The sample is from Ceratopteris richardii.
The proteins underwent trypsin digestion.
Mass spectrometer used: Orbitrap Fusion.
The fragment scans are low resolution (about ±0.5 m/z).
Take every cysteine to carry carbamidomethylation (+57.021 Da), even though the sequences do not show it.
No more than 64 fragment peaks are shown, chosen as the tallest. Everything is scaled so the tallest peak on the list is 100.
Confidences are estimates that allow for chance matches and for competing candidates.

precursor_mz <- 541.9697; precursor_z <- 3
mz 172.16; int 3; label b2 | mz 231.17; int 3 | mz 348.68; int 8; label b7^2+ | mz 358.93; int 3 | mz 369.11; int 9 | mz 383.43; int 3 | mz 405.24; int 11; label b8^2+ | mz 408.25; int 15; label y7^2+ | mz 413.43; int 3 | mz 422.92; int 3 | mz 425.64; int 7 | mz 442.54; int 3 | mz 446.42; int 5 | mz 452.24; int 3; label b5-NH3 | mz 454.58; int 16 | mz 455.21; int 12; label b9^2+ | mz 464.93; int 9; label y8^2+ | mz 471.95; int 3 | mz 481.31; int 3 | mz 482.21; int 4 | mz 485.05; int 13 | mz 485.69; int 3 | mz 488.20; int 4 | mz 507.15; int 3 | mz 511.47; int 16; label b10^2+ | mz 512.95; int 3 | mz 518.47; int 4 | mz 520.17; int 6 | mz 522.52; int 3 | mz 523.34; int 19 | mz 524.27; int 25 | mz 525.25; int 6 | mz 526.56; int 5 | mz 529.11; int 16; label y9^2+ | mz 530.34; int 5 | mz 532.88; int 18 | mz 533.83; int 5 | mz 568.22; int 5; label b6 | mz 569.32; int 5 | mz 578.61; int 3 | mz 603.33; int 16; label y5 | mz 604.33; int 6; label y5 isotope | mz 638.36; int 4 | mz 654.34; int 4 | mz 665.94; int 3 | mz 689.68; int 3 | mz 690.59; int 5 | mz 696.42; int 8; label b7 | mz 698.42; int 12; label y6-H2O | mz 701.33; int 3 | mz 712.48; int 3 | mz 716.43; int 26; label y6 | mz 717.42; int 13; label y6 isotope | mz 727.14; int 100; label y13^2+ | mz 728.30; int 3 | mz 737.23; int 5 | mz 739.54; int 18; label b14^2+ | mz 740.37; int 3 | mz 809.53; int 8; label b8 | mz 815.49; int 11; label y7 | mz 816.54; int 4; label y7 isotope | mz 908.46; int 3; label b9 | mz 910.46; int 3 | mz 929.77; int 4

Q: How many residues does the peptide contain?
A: A total of 15 residues.

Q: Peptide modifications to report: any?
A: No modifications to list.

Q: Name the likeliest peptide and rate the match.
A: GNPEAVQIVLDELVK
P(correct): 0.99

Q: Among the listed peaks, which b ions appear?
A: b2, b6, b7, b8, b9, b10 and b14.